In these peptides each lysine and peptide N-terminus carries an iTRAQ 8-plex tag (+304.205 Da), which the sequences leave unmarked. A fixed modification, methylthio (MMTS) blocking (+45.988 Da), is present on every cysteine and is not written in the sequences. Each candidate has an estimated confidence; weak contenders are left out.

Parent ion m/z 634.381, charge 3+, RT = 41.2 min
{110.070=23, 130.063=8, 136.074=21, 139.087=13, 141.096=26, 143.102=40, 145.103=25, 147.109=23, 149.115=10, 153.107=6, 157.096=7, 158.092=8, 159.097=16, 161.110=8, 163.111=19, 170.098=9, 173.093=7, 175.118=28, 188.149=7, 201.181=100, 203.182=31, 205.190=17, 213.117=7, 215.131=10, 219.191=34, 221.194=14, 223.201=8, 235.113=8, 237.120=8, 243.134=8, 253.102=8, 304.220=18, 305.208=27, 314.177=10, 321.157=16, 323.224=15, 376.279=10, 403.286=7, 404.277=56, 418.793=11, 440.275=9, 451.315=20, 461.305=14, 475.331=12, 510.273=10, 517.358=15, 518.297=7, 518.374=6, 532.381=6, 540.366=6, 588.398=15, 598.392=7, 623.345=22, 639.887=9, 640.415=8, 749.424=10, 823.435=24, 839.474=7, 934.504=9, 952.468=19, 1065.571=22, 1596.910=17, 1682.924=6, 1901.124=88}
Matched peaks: y1 175.118, y4 510.273, y5 623.345, y7 823.435, y8 952.468, y9 1065.571, y10++ 749.424, b1 404.277, b2++ 418.793, b3++ 475.331, b6++ 639.887, y1-NH3 158.092, y2-NH3 321.157, a1 376.279, prec 1901.124, imm Y 136.074, tag ion 305.208
Call: VKLEAEIATYR [99%]
Formula: C72[13C]14H145N21[15N]2O24; Theoretical neutral mass: 1900.1243 Da; Matched intensity: 36%; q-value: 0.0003; Organism: Homo sapiens; Precursor neutral mass: 1900.121 Da; Order taken from the database: A5-E6, A8-Y10

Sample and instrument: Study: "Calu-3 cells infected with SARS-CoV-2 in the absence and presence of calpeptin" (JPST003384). Species of origin: Homo sapiens. The sample: strain: Calu-3; material: cells. Digestion enzyme: trypsin. Data were collected on TripleTOF 5600.